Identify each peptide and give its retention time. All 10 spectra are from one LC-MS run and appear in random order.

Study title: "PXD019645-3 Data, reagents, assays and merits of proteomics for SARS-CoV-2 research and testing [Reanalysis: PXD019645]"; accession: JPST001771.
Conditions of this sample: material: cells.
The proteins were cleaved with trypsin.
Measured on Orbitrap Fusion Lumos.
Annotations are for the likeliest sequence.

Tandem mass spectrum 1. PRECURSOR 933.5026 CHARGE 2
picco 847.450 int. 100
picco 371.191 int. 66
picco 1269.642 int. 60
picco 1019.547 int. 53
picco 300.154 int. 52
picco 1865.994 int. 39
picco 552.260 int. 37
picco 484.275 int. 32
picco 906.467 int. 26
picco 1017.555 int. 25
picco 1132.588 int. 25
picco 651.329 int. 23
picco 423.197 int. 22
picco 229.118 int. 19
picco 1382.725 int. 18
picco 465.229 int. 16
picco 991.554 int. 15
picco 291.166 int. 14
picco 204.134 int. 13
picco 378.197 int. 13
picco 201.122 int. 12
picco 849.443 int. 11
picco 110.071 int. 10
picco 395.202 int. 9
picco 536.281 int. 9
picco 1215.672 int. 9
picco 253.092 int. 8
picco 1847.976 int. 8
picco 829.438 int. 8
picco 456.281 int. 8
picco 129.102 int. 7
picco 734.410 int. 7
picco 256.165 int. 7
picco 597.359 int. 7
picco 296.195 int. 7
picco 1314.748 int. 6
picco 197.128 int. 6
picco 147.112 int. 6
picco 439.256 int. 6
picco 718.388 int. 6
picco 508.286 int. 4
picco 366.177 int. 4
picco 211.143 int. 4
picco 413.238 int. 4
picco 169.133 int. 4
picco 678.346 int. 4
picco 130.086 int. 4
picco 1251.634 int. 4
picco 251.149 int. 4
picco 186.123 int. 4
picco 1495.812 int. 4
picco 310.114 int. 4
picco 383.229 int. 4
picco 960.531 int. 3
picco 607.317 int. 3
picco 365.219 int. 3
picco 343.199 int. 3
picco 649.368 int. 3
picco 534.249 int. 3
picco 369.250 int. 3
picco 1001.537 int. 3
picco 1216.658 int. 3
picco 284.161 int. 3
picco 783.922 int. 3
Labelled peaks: 110.071 imm H | 129.102 y1-H2O | 130.086 y1-NH3 | 147.112 y1 | 169.133 internal-PV-CO | 186.123 y2-H2O | 197.128 internal-PV | 201.122 a2 | 204.134 y2 | 211.143 internal-IP | 229.118 b2 | 251.149 internal-LH | 253.092 internal-HD | 256.165 internal-LAA | 291.166 y3 | 296.195 internal-PVV | 300.154 b3 | 310.114 internal-HDG | 343.199 a4 | 366.177 internal-LHD | 369.250 internal-LAAL | 371.191 b4 | 378.197 y4 | 383.229 internal-PVVS | 423.197 internal-LHDG | 456.281 a5 | 465.229 y5 | 484.275 b5 | 534.249 y6-H2O | 552.260 y6 | 597.359 b6 | 651.329 y7 | 734.410 b7 | 783.922 y16²⁺ | 829.438 y9-H2O | 847.450 y9 | 849.443 b8 | 906.467 b9 | 960.531 y10 | 991.554 a10 | 1001.537 b10-H2O | 1017.555 y11 | 1019.547 b10 | 1132.588 y12 | 1215.672 b12 | 1251.634 y13-H2O | 1269.642 y13 | 1314.748 b13 | 1382.725 y14 | 1495.812 y15 | 1865.994 precursor
Interpretation: DLAALLHDGIPVVSSSSGK
Chance of being right: 99%
RT: 14.5 min

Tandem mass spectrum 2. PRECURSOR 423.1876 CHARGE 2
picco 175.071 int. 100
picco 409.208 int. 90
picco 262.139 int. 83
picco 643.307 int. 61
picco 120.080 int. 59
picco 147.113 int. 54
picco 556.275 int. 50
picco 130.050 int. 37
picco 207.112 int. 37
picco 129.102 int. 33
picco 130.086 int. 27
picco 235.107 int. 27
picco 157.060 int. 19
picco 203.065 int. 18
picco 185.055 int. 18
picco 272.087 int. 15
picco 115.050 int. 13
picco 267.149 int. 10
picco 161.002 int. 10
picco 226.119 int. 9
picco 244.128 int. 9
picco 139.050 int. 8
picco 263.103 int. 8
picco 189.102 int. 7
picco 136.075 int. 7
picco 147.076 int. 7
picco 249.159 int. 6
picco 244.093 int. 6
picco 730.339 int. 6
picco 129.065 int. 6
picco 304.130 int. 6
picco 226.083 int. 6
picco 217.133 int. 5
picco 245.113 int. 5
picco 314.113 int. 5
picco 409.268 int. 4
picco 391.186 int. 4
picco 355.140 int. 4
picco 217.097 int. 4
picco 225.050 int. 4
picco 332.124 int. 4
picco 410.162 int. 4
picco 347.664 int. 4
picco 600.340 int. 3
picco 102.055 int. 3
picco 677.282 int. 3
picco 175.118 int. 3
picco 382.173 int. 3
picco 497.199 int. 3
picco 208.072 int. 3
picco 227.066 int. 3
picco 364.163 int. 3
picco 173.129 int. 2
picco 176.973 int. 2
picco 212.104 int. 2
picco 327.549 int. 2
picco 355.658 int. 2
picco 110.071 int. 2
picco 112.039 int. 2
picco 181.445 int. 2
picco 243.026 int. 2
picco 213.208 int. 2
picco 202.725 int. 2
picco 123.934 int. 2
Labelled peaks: 120.080 imm F | 129.102 y1-H2O | 130.086 y1-NH3 | 147.113 y1 | 175.071 a2 | 185.055 b2-H2O | 203.065 b2 | 207.112 internal-SF-CO | 217.097 internal-SF-H2O | 235.107 internal-SF | 244.128 y2-H2O | 245.113 y2-NH3 | 262.139 y2 | 263.103 internal-FD | 272.087 b3-H2O | 364.163 internal-SFF-H2O | 382.173 internal-SFF | 409.208 y3 | 497.199 internal-SFFD | 556.275 y4 | 643.307 y5 | 730.339 y6
Interpretation: DSSFFDK
Chance of being right: 99%
RT: 7.9 min

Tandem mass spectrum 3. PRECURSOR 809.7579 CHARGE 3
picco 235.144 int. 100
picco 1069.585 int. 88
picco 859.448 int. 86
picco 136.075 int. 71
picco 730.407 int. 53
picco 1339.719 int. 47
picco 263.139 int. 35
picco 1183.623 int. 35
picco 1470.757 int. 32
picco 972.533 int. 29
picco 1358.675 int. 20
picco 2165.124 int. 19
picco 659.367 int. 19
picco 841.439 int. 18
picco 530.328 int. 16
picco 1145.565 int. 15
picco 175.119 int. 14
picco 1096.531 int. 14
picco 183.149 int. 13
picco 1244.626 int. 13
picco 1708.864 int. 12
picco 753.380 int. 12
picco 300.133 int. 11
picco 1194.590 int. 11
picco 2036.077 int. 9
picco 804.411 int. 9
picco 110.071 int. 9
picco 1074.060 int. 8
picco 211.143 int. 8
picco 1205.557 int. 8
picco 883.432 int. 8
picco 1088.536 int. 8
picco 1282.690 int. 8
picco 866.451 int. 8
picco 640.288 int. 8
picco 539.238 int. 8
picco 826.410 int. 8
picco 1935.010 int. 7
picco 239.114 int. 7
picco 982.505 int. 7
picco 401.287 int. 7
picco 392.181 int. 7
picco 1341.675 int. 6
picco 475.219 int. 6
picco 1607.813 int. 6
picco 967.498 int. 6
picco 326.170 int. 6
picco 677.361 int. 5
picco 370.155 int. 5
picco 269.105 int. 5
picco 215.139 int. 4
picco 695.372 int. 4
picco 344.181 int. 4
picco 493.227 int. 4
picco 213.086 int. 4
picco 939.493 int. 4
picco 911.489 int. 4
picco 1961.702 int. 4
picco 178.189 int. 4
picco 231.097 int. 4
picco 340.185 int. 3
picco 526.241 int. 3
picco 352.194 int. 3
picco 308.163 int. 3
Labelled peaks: 110.071 imm H | 136.075 imm Y | 175.119 y1 | 183.149 internal-PL-CO | 211.143 internal-PL | 213.086 internal-ET-H2O | 215.139 internal-TL | 231.097 internal-ET | 235.144 a2 | 239.114 internal-TH | 263.139 b2 | 269.105 internal-HM | 326.170 internal-ETL-H2O | 340.185 internal-PLE | 344.181 internal-ETL | 352.194 internal-LTH | 370.155 internal-THM | 392.181 b3 | 401.287 y3 | 475.219 b4-H2O | 493.227 b4 | 530.328 y4 | 659.367 y5 | 730.407 y6 | 804.411 y14²⁺ | 841.439 y7-H2O | 859.448 y7 | 939.493 b8-H2O | 972.533 y8 | 1069.585 y9 | 1074.060 y19-H2O²⁺ | 1088.536 b9 | 1145.565 b10 | 1183.623 y10 | 1244.626 b11 | 1282.690 y11 | 1339.719 y12 | 1358.675 b12 | 1470.757 y13 | 1607.813 y14 | 1708.864 y15 | 1935.010 y17 | 2036.077 y18 | 2165.124 y19
Interpretation: YVETLLTHMGVNPLEAEELIR
Chance of being right: 99%
RT: 15.6 min

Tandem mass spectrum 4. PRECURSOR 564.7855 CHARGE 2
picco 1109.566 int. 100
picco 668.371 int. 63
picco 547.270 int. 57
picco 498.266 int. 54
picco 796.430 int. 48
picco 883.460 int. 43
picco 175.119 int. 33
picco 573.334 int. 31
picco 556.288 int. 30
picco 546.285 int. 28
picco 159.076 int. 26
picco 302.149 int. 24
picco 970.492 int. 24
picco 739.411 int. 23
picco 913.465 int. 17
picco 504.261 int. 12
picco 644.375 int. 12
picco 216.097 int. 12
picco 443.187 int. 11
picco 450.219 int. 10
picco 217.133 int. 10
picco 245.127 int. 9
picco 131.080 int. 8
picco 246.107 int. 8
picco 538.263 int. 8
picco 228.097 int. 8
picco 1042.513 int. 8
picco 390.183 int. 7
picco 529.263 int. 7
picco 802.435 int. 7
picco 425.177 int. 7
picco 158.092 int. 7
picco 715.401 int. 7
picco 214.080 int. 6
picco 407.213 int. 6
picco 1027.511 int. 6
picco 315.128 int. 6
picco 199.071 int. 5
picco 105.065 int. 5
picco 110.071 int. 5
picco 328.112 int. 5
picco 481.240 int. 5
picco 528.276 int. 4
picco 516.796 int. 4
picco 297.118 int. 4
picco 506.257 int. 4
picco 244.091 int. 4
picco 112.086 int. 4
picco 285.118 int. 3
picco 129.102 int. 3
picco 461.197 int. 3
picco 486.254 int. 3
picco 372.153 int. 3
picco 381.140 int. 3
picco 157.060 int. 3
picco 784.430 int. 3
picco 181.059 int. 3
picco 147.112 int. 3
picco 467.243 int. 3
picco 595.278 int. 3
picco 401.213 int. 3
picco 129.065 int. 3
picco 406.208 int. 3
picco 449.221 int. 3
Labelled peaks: 112.086 imm R-NH3 | 129.065 internal-GA | 131.080 a2 | 158.092 y1-NH3 | 159.076 b2 | 175.119 y1 | 216.097 internal-SGA | 228.097 b3-H2O | 246.107 b3 | 315.128 b4-H2O | 372.153 b5-H2O | 401.213 y3 | 443.187 b6-H2O | 461.197 b6 | 481.240 y4-NH3 | 498.266 y4 | 538.263 y5-NH3 | 668.371 y6 | 739.411 y7 | 796.430 y8 | 883.460 y9 | 970.492 y10 | 1027.511 y11
Interpretation: TGSSGALGPPER
Chance of being right: 99%
RT: 4.8 min

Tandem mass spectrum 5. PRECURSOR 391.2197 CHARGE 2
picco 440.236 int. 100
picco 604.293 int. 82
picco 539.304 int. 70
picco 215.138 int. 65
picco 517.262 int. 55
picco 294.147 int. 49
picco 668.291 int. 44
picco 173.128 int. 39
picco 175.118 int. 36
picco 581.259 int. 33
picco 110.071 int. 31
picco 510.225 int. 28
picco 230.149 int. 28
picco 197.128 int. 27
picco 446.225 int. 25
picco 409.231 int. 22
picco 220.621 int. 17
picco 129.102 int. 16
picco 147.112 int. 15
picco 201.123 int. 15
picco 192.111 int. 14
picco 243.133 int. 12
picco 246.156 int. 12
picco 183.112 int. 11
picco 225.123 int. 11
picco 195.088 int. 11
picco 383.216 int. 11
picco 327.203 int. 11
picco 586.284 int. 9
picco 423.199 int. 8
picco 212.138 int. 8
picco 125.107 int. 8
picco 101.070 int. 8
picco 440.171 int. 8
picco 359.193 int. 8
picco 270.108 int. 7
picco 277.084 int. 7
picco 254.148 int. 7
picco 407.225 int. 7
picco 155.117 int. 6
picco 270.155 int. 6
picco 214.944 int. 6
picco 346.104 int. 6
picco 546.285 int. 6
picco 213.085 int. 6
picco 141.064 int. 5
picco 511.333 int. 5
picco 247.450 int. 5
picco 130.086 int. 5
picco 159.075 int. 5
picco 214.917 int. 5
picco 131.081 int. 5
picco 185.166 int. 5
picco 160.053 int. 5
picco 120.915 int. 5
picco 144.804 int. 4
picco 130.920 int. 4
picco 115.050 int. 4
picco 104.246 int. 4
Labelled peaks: 110.071 imm H | 175.118 y1 | 215.138 a2 | 220.621 y4²⁺ | 225.123 b2-H2O | 243.133 b2 | 246.156 y2 | 270.155 y5²⁺ | 383.216 y3 | 440.236 y4 | 539.304 y5
Interpretation: ELVGHAR
Chance of being right: 95%
Another precursor seems to contribute: LSASEM[Oxidation]K/2 at m/z 391.19, with 147.112 y1 | 201.123 b2 | 294.147 y2 | 359.193 b4 | 510.225 y4 | 581.259 y5 | 668.291 y6
RT: 2.6 min

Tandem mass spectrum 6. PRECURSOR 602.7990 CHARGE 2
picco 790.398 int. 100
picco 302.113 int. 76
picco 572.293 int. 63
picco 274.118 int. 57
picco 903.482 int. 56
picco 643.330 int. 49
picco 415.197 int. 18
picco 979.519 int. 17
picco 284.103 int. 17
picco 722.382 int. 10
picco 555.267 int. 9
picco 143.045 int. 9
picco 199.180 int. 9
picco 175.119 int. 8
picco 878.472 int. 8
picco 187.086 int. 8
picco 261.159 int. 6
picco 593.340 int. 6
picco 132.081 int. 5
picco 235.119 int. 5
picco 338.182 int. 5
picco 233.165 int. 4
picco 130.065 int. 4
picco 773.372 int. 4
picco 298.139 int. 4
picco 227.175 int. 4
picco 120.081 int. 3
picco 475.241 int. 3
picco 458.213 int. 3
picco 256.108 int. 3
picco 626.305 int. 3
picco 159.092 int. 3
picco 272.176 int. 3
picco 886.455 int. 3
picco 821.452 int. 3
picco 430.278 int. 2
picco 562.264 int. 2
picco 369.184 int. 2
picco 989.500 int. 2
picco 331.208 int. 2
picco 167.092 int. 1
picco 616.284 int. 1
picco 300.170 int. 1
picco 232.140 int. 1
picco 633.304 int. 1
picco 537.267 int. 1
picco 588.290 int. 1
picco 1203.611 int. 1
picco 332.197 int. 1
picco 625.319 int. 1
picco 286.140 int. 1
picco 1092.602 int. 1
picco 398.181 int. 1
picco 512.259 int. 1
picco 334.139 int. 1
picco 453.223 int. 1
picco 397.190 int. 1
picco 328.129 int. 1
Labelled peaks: 120.081 imm F | 159.092 imm W | 175.119 y1 | 233.165 internal-LF-CO | 235.119 internal-PH | 261.159 internal-LF | 272.176 internal-WL-CO | 274.118 a2 | 284.103 b2-H2O | 300.170 internal-WL | 302.113 b2 | 332.197 internal-LFA | 338.182 y2 | 397.190 b3-H2O | 398.181 internal-PHY | 415.197 b3 | 453.223 internal-FAPH | 458.213 y3-NH3 | 475.241 y3 | 555.267 y4-NH3 | 562.264 b4 | 572.293 y4 | 626.305 y5-NH3 | 633.304 b5 | 643.330 y5 | 773.372 y6-NH3 | 790.398 y6 | 886.455 y7-NH3 | 903.482 y7
Interpretation: DWLFAPHYR
Chance of being right: 99%
RT: 11.3 min

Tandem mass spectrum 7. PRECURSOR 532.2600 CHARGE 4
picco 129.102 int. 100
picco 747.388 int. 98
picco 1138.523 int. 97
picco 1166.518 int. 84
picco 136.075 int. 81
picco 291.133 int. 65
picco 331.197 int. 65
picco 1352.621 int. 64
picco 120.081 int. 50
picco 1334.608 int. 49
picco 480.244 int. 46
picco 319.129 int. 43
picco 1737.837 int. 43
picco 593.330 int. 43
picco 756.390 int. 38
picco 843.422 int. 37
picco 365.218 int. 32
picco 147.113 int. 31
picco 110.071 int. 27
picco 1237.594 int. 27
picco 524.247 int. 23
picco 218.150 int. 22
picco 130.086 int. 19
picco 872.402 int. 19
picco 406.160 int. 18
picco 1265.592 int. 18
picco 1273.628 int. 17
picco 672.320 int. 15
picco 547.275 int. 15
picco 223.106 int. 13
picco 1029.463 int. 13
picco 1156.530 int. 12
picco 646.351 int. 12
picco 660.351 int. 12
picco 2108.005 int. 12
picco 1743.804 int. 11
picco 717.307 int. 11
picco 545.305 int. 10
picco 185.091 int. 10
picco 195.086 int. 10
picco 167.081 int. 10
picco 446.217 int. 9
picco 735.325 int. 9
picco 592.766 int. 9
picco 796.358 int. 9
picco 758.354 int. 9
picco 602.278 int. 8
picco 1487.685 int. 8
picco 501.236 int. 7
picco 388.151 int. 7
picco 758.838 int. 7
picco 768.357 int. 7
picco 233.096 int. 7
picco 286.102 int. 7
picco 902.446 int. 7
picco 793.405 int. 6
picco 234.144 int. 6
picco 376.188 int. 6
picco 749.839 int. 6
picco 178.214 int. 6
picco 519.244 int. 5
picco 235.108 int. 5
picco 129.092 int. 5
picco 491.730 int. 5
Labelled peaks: 110.071 imm H | 120.081 imm F | 129.102 y1-H2O | 130.086 y1-NH3 | 136.075 imm Y | 147.113 y1 | 195.086 internal-HG | 218.150 y2 | 233.096 a2 | 235.108 b4-NH3²⁺ | 365.218 y3 | 376.188 internal-LDF | 480.244 y4 | 592.766 b10²⁺ | 593.330 y5 | 672.320 b6-H2O | 756.390 y6 | 758.838 b13-NH3²⁺ | 843.422 y7 | 872.402 b15-H2O²⁺ | 1029.463 b9-H2O | 1166.518 b10-H2O | 1265.592 b11-H2O | 1273.628 y11 | 1352.621 b12-H2O | 1737.837 y15 | 1743.804 b15-H2O
Interpretation: EMKPGFYHGHVSYLDFAK
Chance of being right: 99%
RT: 9.3 min

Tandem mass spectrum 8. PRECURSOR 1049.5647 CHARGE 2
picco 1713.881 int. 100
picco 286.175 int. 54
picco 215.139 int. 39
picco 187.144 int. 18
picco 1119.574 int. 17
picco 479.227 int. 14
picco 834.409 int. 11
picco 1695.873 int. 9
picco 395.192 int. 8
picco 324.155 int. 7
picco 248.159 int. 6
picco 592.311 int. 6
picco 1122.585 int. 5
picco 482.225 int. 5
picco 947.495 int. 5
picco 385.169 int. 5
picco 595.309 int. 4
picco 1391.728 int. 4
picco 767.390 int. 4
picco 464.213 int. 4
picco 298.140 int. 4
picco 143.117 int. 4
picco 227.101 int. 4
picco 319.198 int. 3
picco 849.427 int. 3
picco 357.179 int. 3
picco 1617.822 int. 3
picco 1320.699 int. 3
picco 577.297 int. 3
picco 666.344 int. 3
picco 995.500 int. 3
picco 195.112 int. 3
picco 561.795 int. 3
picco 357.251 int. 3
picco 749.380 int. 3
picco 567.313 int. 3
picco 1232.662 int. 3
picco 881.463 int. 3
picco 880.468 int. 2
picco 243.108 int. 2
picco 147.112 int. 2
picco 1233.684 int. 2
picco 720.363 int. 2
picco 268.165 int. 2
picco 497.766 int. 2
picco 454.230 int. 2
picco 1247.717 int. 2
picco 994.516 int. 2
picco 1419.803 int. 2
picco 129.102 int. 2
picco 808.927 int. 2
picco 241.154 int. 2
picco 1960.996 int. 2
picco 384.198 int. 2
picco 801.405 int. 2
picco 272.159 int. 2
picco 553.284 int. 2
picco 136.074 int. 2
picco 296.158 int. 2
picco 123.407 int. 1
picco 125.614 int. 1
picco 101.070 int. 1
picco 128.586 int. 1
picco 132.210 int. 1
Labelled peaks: 101.070 imm Q | 129.102 y1-H2O | 147.112 y1 | 187.144 a2 | 195.112 internal-PP | 215.139 b2 | 227.101 internal-PE | 243.108 internal-NQ | 248.159 y2 | 268.165 b3-H2O | 272.159 internal-ASI | 286.175 b3 | 298.140 internal-PEA | 319.198 y3 | 324.155 internal-PPE | 385.169 internal-PEAS | 395.192 internal-PPEA | 479.227 y4 | 482.225 internal-PPEAS | 592.311 y5 | 595.309 internal-PPEASI | 720.363 y6 | 808.927 y15²⁺ | 834.409 y7 | 947.495 y8 | 1119.574 y10 | 1232.662 y11 | 1695.873 y16-H2O | 1713.881 y16
Interpretation: TLAVPPEASIATLNQLC[Carbamidomethyl]ATK
Chance of being right: 99%
RT: 13.9 min

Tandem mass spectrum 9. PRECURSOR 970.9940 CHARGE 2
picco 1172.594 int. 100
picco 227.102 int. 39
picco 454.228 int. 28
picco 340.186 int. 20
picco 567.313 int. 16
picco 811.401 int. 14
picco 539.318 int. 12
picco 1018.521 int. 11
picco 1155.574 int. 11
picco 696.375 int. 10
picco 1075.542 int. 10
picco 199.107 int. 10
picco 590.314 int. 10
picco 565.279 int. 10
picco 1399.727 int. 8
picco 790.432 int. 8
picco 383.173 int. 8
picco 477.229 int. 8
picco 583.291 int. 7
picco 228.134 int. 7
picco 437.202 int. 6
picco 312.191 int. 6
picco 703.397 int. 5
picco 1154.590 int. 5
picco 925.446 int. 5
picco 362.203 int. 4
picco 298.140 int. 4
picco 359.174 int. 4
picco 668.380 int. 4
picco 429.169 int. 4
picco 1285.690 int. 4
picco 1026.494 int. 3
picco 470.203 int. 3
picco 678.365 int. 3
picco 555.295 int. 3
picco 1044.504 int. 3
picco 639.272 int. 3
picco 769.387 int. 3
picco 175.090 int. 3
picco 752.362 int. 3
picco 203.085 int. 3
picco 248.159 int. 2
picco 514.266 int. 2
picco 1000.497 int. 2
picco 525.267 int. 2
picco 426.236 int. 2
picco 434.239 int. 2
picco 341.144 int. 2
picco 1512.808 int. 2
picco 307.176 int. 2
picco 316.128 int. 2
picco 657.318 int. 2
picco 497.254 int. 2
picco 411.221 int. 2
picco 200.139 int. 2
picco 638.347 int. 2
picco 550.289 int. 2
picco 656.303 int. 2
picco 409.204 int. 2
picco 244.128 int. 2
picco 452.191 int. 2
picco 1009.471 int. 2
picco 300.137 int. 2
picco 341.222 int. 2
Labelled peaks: 175.090 a2 | 199.107 internal-PE-CO | 200.139 internal-IN-CO | 203.085 b2 | 227.102 internal-PE | 228.134 internal-IN | 248.159 y2 | 298.140 internal-APE | 300.137 b3 | 340.186 internal-PEI | 362.203 y3 | 383.173 internal-PGPM | 411.221 internal-APEI | 454.228 internal-PEIN | 470.203 internal-PGPMS | 477.229 y4 | 567.313 internal-PEINL | 583.291 internal-PGPMSL | 590.314 y5 | 656.303 b6 | 703.397 y6 | 752.362 b7-NH3 | 769.387 b7 | 790.432 y7 | 1018.521 y9 | 1075.542 y10 | 1154.590 y11-H2O | 1155.574 y11-NH3 | 1172.594 y11 | 1285.690 y12 | 1399.727 y13 | 1512.808 y14
Interpretation: MAPEINLPGPMSLIDNTK
Chance of being right: 99%
RT: 15.7 min

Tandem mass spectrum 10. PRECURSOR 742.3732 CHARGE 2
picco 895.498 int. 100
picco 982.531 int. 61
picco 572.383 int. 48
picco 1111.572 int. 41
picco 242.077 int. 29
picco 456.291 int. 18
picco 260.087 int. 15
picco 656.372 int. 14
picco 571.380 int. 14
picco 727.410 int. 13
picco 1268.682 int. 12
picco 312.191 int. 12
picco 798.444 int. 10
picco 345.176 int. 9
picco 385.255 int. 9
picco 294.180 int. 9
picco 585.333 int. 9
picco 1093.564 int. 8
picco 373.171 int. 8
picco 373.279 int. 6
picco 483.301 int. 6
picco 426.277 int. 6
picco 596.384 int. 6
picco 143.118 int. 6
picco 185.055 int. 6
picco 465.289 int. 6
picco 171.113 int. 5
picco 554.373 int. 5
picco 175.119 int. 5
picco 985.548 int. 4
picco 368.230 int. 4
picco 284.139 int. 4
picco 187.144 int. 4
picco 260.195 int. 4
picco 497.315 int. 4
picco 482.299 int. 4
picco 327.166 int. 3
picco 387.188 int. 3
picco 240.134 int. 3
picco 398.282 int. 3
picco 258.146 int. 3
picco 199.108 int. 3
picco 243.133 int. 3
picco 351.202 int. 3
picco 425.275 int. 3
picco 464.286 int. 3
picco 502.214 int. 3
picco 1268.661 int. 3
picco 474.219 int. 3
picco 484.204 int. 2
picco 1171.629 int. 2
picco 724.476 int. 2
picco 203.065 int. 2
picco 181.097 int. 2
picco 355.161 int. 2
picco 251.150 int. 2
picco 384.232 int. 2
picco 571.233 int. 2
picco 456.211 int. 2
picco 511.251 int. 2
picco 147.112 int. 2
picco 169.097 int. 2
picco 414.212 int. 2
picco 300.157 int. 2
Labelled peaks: 143.118 internal-GL-CO | 169.097 internal-PA | 171.113 internal-GL | 175.119 y1 | 185.055 b2-H2O | 203.065 b2 | 240.134 internal-PAA | 242.077 b3-H2O | 243.133 internal-LE | 258.146 internal-SGL | 260.087 b3 | 300.157 internal-GLE | 327.166 internal-SPAA | 345.176 a4 | 355.161 b4-H2O | 368.230 y3-NH3 | 373.171 b4 | 385.255 y3 | 387.188 internal-SGLE | 456.291 y4 | 474.219 a5 | 484.204 b5-H2O | 502.214 b5 | 511.251 internal-PAAAEA | 571.233 b6-H2O | 585.333 y5 | 656.372 y6 | 727.410 y7 | 798.444 y8 | 895.498 y9 | 982.531 y10 | 1093.564 y11-H2O | 1111.572 y11
Interpretation: DSGLESPAAAEAPLR
Chance of being right: 99%
RT: 9.8 min